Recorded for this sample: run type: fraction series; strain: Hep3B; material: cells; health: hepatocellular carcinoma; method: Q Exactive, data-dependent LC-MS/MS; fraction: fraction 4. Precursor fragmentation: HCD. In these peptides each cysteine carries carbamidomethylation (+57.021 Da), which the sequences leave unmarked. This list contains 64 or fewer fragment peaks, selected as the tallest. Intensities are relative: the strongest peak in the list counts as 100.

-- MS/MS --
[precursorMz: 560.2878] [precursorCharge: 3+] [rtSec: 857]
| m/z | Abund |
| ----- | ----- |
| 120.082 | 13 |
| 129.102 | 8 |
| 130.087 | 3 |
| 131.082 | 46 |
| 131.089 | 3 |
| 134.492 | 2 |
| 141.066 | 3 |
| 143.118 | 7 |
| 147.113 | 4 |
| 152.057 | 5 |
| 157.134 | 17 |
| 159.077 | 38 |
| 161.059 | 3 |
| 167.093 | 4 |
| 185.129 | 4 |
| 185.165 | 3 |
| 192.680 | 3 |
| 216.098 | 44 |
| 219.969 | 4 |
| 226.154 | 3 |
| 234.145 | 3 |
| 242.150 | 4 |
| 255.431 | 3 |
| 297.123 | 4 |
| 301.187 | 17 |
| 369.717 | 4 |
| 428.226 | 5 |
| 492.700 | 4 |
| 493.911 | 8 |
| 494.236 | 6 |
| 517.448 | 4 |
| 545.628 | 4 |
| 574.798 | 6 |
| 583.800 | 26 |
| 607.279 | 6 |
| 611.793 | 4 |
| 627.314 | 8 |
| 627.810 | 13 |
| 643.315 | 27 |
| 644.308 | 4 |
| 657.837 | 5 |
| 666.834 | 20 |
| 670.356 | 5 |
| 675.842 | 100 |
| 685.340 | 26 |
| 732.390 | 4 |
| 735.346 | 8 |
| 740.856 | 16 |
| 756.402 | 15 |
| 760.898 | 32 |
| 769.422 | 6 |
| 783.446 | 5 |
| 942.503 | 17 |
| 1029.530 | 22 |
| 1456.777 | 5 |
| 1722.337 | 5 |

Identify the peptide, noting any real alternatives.
SAGLPSHSSVISQHSKG (99%)

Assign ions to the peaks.
131.082  a2
141.066  b2-18
159.077  b2
216.098  b3
242.150  int(AGL)
428.226  y4
574.798  y11-18^2+
583.800  y11^2+
627.314  y12^2+
643.315  y6
666.834  y13-18^2+
675.842  y13^2+
732.390  y14^2+
756.402  y7
760.898  y15^2+
942.503  y9
1029.530  y10

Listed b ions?
b2 and b3.

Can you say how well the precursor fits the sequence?
Against the calculated m/z of 560.2884, the error is -1.1 ppm.

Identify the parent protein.
Alpha-ketoglutarate dehydrogenase component 4 (KGD4, P82909), residues 42 to 58.